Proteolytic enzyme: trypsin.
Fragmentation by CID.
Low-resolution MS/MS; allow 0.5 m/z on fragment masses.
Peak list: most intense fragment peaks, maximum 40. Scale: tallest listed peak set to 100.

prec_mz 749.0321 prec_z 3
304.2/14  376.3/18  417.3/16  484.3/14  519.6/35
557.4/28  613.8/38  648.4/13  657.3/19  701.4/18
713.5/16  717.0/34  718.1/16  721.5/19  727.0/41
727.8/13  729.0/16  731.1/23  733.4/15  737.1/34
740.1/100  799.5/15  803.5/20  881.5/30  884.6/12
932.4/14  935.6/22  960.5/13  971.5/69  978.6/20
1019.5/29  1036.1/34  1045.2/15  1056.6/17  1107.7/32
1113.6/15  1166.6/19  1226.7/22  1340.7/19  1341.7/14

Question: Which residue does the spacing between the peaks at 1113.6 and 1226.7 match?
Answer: Gap: 113.1 | Match: leucine or isoleucine (L/I) | Residue mass: 113.1

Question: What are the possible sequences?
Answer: {"[TMT6plex]-NYDVYTAGLSEEEQLER": 0.99}

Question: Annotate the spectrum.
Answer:
* 971.5 = b15++
* 613.8 = b9++
* 1036.1 = b16++
* 1019.5 = y8
* 557.4 = b8++
* 1226.7 = b9
* 803.5 = y6
* 721.5 = b4
* 657.3 = b10++ or y5-NH3
* 1056.6 = b7
* 417.3 = y3
* 1113.6 = b8
* 304.2 = y2
* 932.4 = y7
* 648.4 = b10-H2O++
* 884.6 = b5

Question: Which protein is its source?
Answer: Rhomboid-related protein 4 (Rhbdd1, Q8BHC7), residues 260 to 276.

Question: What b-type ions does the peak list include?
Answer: b4, b5, b7, b8, b9, b15 and b16.